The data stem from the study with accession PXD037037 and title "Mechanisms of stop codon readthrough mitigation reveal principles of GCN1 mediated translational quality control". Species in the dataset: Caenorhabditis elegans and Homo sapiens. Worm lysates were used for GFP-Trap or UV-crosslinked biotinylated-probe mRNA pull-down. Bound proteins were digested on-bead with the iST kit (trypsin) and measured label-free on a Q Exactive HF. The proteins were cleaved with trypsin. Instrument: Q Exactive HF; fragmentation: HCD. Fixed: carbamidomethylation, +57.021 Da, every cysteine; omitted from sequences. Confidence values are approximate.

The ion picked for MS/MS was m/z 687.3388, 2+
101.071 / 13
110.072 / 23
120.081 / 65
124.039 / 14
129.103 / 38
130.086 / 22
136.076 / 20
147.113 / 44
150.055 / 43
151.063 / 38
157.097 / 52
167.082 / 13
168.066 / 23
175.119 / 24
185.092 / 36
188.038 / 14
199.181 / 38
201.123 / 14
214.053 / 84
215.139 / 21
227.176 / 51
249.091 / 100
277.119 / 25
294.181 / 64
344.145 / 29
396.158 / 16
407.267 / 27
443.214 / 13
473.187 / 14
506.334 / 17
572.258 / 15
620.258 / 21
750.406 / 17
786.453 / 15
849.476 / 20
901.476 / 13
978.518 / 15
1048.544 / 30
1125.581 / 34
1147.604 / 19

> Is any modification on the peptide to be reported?
Affirmative: oxidation on M2.

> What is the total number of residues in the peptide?
11 residues long.

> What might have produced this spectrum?
TM(ox)FEVEDVIFK
ID confidence: almost certain

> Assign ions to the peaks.
Imm-F at 120.08 | y1-H2O at 129.10 | y1-NH3 at 130.09 | y1 at 147.11 | b2-CH4SO at 185.09 | b2 at 249.09 | y2 at 294.18 | int(VED) at 344.15 | b3 at 396.16 | y3 at 407.27 | int(VEDV) at 443.21 | int(EVED) at 473.19 | y4 at 506.33 | y6 at 750.41 | y7 at 849.48 | y8 at 978.52 | y9 at 1125.58

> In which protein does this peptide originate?
Uncharacterized protein (CELE_F47B8.2, Q20525, Caenorhabditis elegans), residues 113 to 123.

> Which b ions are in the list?
b2 and b3.